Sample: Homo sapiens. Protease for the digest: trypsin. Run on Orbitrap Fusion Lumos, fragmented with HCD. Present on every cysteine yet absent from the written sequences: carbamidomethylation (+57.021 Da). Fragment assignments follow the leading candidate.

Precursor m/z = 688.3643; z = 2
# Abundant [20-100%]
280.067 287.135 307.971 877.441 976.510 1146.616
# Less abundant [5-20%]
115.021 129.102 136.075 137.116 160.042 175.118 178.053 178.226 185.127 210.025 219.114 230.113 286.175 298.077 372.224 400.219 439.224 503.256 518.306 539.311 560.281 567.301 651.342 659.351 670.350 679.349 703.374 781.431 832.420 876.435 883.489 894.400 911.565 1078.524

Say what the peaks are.
185.127 -> y1 +R[Label:13C(6)15N(4)]; 286.175 -> y2 +T; 651.342 -> y5 +HVE; 877.441 -> y7 +PE; 439.224 -> y7++; 976.510 -> y8 +V; 1146.616 -> y10 +GL; 230.113 -> b2 +TQ; 287.135 -> b3 +G; 400.219 -> b4 +L; 372.224 -> a4

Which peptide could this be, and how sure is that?
TQGLVPEHVETR[Label:13C(6)15N(4)] (confidence 99%)

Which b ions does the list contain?
b2, b3 and b4.

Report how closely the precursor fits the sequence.
Computed m/z 688.3638, giving +0.7 ppm error.